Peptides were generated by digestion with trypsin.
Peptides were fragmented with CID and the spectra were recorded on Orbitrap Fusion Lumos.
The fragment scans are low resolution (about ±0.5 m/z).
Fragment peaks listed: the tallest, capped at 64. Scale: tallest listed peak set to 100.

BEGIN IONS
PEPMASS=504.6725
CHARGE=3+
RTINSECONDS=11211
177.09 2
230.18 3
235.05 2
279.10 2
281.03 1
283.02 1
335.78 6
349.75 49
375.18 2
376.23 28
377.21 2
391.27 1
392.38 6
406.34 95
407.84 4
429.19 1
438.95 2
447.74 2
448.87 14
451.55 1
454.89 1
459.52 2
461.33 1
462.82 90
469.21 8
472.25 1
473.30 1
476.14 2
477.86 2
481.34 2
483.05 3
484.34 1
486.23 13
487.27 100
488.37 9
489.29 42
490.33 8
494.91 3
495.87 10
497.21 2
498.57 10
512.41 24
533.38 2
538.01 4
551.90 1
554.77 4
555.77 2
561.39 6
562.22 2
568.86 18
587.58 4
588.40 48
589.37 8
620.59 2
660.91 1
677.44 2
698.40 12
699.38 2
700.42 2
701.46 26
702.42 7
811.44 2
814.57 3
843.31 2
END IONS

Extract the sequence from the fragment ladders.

For precursor m/z 504.6725 and charge 3+: neutral mass 1510.996 Da.

Beginning at water plus a proton (19.018), read the y ions from the C-terminus:
y1 376.23: +357.21 = K(+229.16)
y2 489.29: +113.06 = L/I
y3 588.40: +99.11 = V
y4 701.46: +113.06 = L/I
y5 814.57: +113.11 = L/I
Subtract the last y ion from the whole peptide (MH+): 697.43 = a gap, left open

Series: b; read from: N-terminus; start: a proton (1.007):
b(n) 561.39: +560.38 = a gap, left open
b(n) 698.40: +137.01 = H
b(n) 811.44: +113.04 = L/I

Result: [560.38]HLLVLK(tmt), incomplete where a mass is shown. Leu and Ile weigh the same, so both are written L.

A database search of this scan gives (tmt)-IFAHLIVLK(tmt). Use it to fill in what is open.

The gap of 560.38 is (tmt)-IFA, calculated 560.353.
The whole peptide comes to 1511.001 Da, against 1510.996 measured.

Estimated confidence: firm, 99%
Ion assignments: b4^2 349.75, y1 376.23, y1+i 377.21, b5^2 406.34, y5^2 407.84, b6^2 462.82, y2 489.29, parent-H2O^3 498.57, b3 561.39, b3+i 562.22, b8^2 568.86, y3 588.40, y3+i 589.37, b4 698.40, b4+i 699.38, y4 701.46, y4+i 702.42, b5 811.44, y5 814.57